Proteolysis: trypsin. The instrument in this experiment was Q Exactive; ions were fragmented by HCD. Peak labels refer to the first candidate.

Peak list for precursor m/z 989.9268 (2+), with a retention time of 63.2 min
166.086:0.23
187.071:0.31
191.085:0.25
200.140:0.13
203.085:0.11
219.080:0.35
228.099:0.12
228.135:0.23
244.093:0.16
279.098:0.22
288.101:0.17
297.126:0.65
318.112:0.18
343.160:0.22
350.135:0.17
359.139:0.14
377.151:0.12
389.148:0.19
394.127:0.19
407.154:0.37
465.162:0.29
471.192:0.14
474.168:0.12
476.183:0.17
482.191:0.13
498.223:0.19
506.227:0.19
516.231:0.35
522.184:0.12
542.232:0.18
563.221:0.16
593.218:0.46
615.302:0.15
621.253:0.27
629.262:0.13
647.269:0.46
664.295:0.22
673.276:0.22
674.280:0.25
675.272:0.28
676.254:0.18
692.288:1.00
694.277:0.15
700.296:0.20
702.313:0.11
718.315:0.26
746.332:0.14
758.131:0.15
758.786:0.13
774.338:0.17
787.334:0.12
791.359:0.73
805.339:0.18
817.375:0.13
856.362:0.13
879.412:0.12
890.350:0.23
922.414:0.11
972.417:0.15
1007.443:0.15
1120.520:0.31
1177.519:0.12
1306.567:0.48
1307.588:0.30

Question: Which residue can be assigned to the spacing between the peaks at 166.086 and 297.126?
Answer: Gap of 131.040 observed, consistent with residue mass 131.040 for methionine (M).

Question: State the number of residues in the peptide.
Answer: Length: 18 residues.

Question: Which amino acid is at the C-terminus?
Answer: Phenylalanine (F).

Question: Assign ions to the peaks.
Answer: {"166.086": "y1", "187.071": "b2", "191.085": "internal SM-28", "200.140": "internal QV-28", "203.085": "internal MA", "219.080": "internal SM", "228.135": "internal QV", "244.093": "internal DQ", "279.098": "internal DY", "297.126": "y2", "318.112": "internal GEM", "343.160": "internal DQV", "350.135": "b3", "377.151": "internal MASS", "389.148": "internal GEMA", "394.127": "internal DYD", "407.154": "internal YDQ", "465.162": "b4", "471.192": "y4", "506.227": "internal YDQV", "522.184": "internal DYDQ", "542.232": "y5", "593.218": "b5", "664.295": "a6", "673.276": "y6", "674.280": "b6-18", "675.272": "b6-17", "692.288": "b6", "774.338": "b7-17", "791.359": "b7", "972.417": "y9", "1007.443": "b9", "1120.520": "b10", "1306.567": "b12"}

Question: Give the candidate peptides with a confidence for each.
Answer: ADYDQVVSEIGEMASSMF [0.99]

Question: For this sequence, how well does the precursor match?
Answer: The computed m/z is 989.9241; the error is therefore +2.8 ppm.